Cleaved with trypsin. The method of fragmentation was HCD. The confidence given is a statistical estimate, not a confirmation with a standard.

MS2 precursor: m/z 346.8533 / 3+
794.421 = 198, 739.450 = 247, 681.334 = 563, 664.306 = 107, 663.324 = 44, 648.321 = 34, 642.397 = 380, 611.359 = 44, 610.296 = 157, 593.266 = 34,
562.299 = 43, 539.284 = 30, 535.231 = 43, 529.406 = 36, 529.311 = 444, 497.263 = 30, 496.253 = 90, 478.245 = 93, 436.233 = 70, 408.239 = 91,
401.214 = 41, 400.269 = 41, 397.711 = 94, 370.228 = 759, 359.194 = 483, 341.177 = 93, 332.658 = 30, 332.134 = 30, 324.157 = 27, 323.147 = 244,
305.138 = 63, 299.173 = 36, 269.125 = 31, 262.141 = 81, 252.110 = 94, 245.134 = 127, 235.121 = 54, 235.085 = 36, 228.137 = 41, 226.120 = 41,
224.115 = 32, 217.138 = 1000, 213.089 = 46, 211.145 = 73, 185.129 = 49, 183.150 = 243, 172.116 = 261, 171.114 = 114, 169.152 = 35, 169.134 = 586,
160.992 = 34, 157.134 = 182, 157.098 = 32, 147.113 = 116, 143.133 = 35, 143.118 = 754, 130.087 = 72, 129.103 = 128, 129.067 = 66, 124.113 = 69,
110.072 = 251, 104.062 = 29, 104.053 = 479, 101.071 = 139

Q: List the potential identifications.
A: IMLANHPDK
How sure: 99%

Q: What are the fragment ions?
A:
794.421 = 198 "y7+", 739.450 = 247 "?", 681.334 = 563 "y6+", 664.306 = 107 "y6-NH3+", 663.324 = 44 "?", 648.321 = 34 "?", 642.397 = 380 "?", 611.359 = 44 "?", 610.296 = 157 "y5+", 593.266 = 34 "y5-NH3+",
562.299 = 43 "?", 539.284 = 30 "?", 535.231 = 43 "?", 529.406 = 36 "?", 529.311 = 444 "?", 497.263 = 30 "?", 496.253 = 90 "y4+", 478.245 = 93 "y4-H2O+", 436.233 = 70 "int LANH", 408.239 = 91 "?",
401.214 = 41 "?", 400.269 = 41 "?", 397.711 = 94 "y7++", 370.228 = 759 "?", 359.194 = 483 "y3+", 341.177 = 93 "precursor-NH3+++", 332.658 = 30 "y6-NH3++", 332.134 = 30 "?", 324.157 = 27 "?", 323.147 = 244 "int ANH",
305.138 = 63 "?", 299.173 = 36 "int LAN", 269.125 = 31 "?", 262.141 = 81 "y2+", 252.110 = 94 "int NH", 245.134 = 127 "b2+", 235.121 = 54 "int HP", 235.085 = 36 "?", 228.137 = 41 "?", 226.120 = 41 "?",
224.115 = 32 "int NH-CO", 217.138 = 1000 "a2+", 213.089 = 46 "int PD", 211.145 = 73 "?", 185.129 = 49 "int LA", 183.150 = 243 "?", 172.116 = 261 "?", 171.114 = 114 "?", 169.152 = 35 "?", 169.134 = 586 "?",
160.992 = 34 "?", 157.134 = 182 "int LA-CO", 157.098 = 32 "?", 147.113 = 116 "y1+", 143.133 = 35 "?", 143.118 = 754 "?", 130.087 = 72 "y1-NH3+", 129.103 = 128 "y1-H2O+", 129.067 = 66 "?", 124.113 = 69 "?",
110.072 = 251 "immonium H", 104.062 = 29 "?", 104.053 = 479 "immonium M", 101.071 = 139 "?"